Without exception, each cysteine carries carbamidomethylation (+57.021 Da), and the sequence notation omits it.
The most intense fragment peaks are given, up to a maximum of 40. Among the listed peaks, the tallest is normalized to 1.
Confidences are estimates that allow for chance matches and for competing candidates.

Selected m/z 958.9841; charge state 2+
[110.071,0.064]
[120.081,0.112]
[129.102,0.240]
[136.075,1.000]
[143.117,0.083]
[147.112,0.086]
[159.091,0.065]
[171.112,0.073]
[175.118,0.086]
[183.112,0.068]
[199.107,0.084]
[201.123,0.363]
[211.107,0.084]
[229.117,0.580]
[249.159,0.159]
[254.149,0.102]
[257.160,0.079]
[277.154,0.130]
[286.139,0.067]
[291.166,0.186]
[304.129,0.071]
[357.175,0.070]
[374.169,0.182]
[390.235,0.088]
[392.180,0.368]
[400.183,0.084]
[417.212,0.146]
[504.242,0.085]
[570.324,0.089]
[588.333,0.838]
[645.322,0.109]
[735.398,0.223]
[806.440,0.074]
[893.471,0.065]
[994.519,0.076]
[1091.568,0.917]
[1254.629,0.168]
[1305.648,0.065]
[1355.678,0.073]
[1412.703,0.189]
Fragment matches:
* 147.112 = y1 +K
* 291.166 = y3 +GS
* 390.235 = y4 +V
* 588.333 = y6 +PT
* 735.398 = y7 +F
* 806.440 = y8 +A
* 893.471 = y9 +S
* 994.519 = y10 +T
* 1091.568 = y11 +P
* 1254.629 = y12 +Y
* 1355.678 = y13 +T
* 1412.703 = y14 +G
* 229.117 = b2 +EV
* 392.180 = b3 +Y
* 129.102 = y1-H2O
* 570.324 = y6-H2O
* 211.107 = b2-H2O
* 374.169 = b3-H2O
* 645.322 = b6-H2O
* 201.123 = a2
* 143.117 = LG-CO internal
* 171.112 = LG internal
* 199.107 = PT internal
* 249.159 = YL-CO internal
* 277.154 = YL internal
* 286.139 = PTS internal
* 357.175 = PTSA internal
* 417.212 = AFPT internal
* 504.242 = PTSAF internal
* 120.081 = Imm-F
* 136.075 = Imm-Y
Hits:
1. EVYLGTYPTSAFPTVGSK [99%]
Mass error: -1.6 ppm | Intensity explained: 91% | Cleavages seen: 14 of 17 | Measured neutral mass: 1915.954 Da | Stretches of unproven order: E1-V2, P13-T14, G16-S17

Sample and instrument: The proteins had been digested by trypsin. Fragmentation was carried out by HCD, with Q Exactive HF as the instrument.